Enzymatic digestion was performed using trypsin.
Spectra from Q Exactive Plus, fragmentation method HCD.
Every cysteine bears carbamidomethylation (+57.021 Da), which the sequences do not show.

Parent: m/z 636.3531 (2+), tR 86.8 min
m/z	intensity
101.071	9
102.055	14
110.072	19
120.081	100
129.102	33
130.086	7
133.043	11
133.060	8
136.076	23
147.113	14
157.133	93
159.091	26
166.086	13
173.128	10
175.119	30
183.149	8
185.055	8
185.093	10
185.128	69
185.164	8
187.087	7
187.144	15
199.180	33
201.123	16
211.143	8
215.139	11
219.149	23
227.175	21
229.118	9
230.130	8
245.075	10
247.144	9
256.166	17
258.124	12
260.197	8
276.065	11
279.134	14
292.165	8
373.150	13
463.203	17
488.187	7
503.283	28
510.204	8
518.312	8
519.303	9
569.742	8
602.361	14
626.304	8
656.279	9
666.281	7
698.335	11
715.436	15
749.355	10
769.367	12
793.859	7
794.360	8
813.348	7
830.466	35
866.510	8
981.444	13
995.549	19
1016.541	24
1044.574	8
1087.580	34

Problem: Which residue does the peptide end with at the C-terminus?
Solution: Lysine [K].

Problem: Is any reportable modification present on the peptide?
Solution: No, there is none to report.

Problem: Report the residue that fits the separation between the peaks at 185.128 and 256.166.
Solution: With a residue mass of 71.037, alanine (A) matches the gap of 71.038.

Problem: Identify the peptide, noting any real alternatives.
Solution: AIAWDLVGGELK
Certainty: firm, 99%

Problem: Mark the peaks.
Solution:
147.113: y1
260.197: y2
503.283: y5
715.436: y7
830.466: y8
1016.541: y9
1087.580: y10
185.128: b2
256.166: b3
129.102: y1-H2O
130.086: y1-NH3
157.133: a2
373.150: int(AWD)
102.055: imm E
159.091: imm W

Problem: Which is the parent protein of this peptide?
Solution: Uncharacterized protein (GL50803_0026364, A0A644F0L5, Giardia intestinalis), residues 18 to 29.

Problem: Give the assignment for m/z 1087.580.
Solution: m/z 1087.580 is labelled y10, which refers to the last 10 residues (AWDLVGGELK), charge 1+.

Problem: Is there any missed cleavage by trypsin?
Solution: Missed cleavages: none.